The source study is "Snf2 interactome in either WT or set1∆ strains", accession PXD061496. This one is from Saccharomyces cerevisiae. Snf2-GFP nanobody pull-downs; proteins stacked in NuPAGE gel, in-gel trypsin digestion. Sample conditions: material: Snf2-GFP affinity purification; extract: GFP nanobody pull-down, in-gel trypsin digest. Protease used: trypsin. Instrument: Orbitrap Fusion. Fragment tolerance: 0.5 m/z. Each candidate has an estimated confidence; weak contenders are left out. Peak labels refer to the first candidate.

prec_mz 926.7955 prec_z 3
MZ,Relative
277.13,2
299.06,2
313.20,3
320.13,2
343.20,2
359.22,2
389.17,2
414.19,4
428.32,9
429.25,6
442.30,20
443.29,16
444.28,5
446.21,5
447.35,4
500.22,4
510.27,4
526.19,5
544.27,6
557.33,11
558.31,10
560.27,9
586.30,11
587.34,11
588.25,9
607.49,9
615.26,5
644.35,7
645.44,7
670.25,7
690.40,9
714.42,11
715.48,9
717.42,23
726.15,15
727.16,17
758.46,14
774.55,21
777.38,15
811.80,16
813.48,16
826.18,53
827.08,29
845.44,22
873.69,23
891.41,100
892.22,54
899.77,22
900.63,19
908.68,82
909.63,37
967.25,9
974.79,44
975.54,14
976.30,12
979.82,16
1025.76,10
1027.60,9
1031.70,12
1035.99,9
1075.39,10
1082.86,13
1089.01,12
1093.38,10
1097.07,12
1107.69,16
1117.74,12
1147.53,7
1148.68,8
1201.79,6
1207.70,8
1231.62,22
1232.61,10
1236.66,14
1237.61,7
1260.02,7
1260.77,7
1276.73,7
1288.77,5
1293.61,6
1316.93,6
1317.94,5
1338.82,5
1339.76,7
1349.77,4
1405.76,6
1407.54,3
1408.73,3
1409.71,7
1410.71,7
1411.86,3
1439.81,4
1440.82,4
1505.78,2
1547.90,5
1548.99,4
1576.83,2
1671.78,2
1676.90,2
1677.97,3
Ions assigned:
- y5, 557.33
- y6 +C[+57.0215], 717.42
- y7 +Q, 845.44
- y9 +YV, 1107.69
- y10 +E, 1236.66
- y11 +I, 1349.77
- y13 +PT, 1547.90
- y13 2+, 774.55
- b4, 510.27
- b7 +TN[+0.9840]S, 813.48
- b11, 1231.62
- b15, 1671.78
- b18 2+ +YVQ, 1031.70
- b23 2+, 1316.93
- y4-H2O, 442.30
- y17-H2O 2+, 974.79
- y12 2+ or b6, 726.15
- b11 isotope, 1232.61
- y10 isotope, 1237.61
- y13 isotope, 1548.99
Top hit: SKFM[+15.9949]TN[+0.9840]STAFVPTIEYVQC[+57.0215]PTVIK, probability 90%
PTMs: oxidation on M4, deamidation on N6 and carbamidomethylation on C19; Elemental formula: C125H196N28O39S2; Mass error: -0.3 ppm; Share of listed intensity explained: 23%; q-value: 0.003; Source protein: Actin-like protein ARP9 (ARP9, Q05123); Position in protein: 385-408; Protein's organism: Saccharomyces cerevisiae; Precursor neutral mass: 2777.365 Da; Order not shown by the fragments: S1-M4, T5-S7, T8-V11, P12-T13, Y16-V17, P20-I23